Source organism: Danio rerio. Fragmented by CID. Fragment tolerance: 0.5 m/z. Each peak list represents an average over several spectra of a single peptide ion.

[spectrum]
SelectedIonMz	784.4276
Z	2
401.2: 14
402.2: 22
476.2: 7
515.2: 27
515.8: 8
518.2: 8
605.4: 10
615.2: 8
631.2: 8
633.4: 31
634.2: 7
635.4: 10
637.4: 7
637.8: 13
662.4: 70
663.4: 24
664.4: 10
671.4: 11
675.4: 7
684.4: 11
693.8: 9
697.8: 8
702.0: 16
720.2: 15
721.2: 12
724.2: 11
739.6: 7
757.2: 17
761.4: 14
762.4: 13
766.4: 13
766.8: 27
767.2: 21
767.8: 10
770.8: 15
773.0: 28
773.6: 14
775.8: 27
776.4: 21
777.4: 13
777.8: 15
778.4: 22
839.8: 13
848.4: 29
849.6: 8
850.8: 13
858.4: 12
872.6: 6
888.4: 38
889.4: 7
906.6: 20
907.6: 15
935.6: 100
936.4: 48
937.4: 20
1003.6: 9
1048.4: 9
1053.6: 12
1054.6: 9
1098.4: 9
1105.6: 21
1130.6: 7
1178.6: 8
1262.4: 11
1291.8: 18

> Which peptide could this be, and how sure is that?
LYDAGISSVFLLNR - 0.99

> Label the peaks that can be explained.
| m/z | ion |
|---|---|
| 402.2 | y3 |
| 515.2 | y4 |
| 605.4 | a6 |
| 615.2 | b6-H2O |
| 633.4 | b6 |
| 637.4 | y12-H2O 2+ |
| 662.4 | y5 |
| 663.4 | y5 isotope |
| 720.2 | b7 |
| 761.4 | y6 |
| 848.4 | y7 |
| 849.6 | y7 isotope |
| 888.4 | b9-H2O |
| 889.4 | b9-H2O isotope |
| 906.6 | b9 |
| 935.6 | y8 |
| 936.4 | y8 isotope |
| 1048.4 | y9 |
| 1053.6 | b10 |
| 1054.6 | b10 isotope |
| 1105.6 | y10 |
| 1291.8 | y12 |

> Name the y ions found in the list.
y3, y4, y5, y6, y7, y8, y9, y10 and y12.

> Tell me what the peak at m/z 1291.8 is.
The signal at m/z 1291.8 is annotated y12: the last 12 residues (DAGISSVFLLNR), charge 1+.

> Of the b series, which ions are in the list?
b6, b7, b9 and b10.

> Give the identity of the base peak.
The ion y8 accounts for m/z 935.6: the last 8 residues (SSVFLLNR), charge 1+.